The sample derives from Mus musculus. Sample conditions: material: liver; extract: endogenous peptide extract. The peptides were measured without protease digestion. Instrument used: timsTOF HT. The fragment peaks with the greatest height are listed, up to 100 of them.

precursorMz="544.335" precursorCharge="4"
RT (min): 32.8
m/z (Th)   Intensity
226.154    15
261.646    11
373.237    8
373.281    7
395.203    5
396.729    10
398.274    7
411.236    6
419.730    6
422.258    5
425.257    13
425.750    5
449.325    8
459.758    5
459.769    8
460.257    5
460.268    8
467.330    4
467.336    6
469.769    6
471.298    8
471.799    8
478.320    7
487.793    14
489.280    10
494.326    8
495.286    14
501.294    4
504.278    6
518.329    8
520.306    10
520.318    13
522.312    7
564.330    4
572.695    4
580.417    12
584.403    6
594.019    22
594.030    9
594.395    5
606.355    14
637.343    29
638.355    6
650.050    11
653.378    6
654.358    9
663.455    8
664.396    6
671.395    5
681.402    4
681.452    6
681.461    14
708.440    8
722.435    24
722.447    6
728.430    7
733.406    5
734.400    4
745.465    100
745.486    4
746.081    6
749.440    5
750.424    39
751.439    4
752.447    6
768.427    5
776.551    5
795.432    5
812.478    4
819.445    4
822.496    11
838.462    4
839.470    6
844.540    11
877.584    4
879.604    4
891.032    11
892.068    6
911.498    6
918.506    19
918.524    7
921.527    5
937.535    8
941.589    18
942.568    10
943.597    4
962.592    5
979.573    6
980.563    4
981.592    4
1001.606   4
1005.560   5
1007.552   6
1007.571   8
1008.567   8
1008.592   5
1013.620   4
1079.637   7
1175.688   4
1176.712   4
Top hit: LIPAPRGTGIVSAPVPKKLLM[+15.9949], probability 90%
Modifications: oxidation on M21
Formula: C100H176N26O25S
Calculated mass: 2173.3021 Da
Bonds covered: 7 of 20
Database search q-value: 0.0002
Organism: Mus musculus
Observed mass: 2173.311 Da
Assigned peaks: 373.237 [y6++], 467.336 [internal PKKL], 471.298 [y8++], 471.799 [y8++ M+1], 487.793 [y19++++], 520.318 [y4], 580.417 [internal PKKLL], 594.019 [y17+++], 650.050 [y19+++], 663.455 [internal PVPKKL], 728.430 [y6-NH3], 745.465 [y6], 844.540 [y7], 877.584 [y8-CH4SO], 892.068 [b18++], 941.589 [y8]